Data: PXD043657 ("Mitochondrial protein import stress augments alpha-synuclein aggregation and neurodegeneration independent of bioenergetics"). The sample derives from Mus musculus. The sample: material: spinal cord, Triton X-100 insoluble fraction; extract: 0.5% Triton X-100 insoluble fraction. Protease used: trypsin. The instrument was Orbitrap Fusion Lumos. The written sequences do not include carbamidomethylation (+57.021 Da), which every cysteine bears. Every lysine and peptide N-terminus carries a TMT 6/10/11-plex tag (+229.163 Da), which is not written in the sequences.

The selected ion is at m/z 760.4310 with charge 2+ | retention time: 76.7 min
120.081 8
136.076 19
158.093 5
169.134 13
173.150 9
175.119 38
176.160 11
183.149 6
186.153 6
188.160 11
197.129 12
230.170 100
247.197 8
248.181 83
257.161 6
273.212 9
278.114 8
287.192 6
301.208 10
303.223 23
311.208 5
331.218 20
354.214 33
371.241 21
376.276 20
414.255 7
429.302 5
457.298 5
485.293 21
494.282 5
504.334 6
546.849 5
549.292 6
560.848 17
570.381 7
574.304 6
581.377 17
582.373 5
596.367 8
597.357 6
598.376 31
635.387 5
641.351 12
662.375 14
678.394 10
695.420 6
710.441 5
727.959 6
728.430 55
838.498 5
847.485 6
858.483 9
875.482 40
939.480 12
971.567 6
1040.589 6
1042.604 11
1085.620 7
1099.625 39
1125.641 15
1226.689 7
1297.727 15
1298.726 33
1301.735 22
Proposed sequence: TM[Oxidation]ALYNPIPVR (secure)
Elemental formula: C66[13C]4H115N16[15N]O18S
Theoretical neutral mass: 1518.8431 Da
Mass error: +2.8 ppm
Backbone bonds with an ion: 8 of 10
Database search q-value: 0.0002
Residues the ladder does not order: P7-I8, P9-V10
Matched peaks: 136.076 (immonium Y); 158.093 (y1-NH3); 175.119 (y1); 230.170 (cleaved tag); 257.161 (y2-NH3); 303.223 (a1); 331.218 (b1); 354.214 (y3-NH3); 371.241 (y3); 414.255 (b2-CH4SO); 485.293 (b3-CH4SO); 549.292 (b3); 581.377 (y5); 598.376 (b4-CH4SO); 662.375 (b4); 678.394 (y6-NH3); 695.420 (y6); 728.430 (p-CH4SO²⁺); 858.483 (y7); 875.482 (b6-CH4SO); 939.480 (b6); 971.567 (y8); 1042.604 (y9); 1085.620 (b8-CH4SO); 1125.641 (y10-CH4SO)